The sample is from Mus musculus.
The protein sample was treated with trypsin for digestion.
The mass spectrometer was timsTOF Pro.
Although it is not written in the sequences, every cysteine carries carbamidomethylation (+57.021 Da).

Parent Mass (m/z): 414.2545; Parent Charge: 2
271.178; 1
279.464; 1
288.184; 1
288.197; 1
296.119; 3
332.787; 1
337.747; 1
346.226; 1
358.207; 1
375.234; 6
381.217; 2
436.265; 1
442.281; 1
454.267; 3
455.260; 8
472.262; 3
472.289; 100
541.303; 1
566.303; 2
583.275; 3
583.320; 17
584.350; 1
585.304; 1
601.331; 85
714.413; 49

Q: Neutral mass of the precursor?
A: Multiplying (m/z − 1.00728) by 2 gives a neutral mass of 826.494 Da.

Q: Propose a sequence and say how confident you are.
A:
- LLEPLSR (confidence 0.90)

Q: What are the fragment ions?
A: 358.207 (y_3-NH3), 375.234 (y_3), 455.260 (y_4-NH3), 472.289 (y_4), 583.320 (y_5-H2O), 601.331 (y_5), 714.413 (y_6)

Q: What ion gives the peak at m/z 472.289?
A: m/z 472.289 is assigned as y_4, that is, the last 4 residues (PLSR), charge 1+.

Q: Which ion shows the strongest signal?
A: The peak at m/z 472.289 is y_4: the last 4 residues (PLSR), charge 1+.